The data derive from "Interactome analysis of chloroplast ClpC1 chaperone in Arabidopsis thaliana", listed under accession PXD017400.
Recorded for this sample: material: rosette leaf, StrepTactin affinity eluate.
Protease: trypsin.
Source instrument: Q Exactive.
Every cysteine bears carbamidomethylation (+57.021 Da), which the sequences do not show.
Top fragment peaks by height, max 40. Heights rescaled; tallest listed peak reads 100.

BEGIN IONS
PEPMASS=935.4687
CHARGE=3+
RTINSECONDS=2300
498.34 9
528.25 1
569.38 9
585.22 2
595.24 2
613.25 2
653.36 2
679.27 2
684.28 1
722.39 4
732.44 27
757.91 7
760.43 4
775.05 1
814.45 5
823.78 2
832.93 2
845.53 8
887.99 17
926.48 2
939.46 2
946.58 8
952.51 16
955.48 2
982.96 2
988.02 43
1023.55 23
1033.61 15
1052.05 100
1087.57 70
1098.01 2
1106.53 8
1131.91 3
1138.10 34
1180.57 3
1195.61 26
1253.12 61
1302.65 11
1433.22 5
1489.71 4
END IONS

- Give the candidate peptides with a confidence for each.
  EAVDDTAGAAEFIAANNIRDTAAIASAR
Assignment confidence: confident, 99%
Competing matches: nothing close

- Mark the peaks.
  - b_6-H2O, 613.25
- b_7-H2O, 684.28
- y_14 2+, 722.39
- y_15 2+, 757.91
- y_8, 760.43
- y_16 2+, 814.45
- y_17 2+, 887.99
- y_18 2+, 952.51
- y_19 2+, 988.02
- y_20 2+, 1023.55
- y_21 2+, 1052.05
- y_22 2+, 1087.57
- y_23 2+, 1138.10
- y_24 2+, 1195.61
- y_25 2+, 1253.12
- y_26 2+, 1302.65

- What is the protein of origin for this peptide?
  Arogenate dehydratase 3, chloroplastic (ADT3, Q9ZUY3), residues 243 to 270; the same sequence is also encoded elsewhere (other genes: 3).

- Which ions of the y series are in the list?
  y8, y14, y15, y16, y17, y18, y19, y20, y21, y22, y23, y24, y25 and y26.

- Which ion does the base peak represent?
  m/z 1052.05 = y_21 2+; the last 21 residues (GAAEFIAANNIRDTAAIASAR), charge 2+.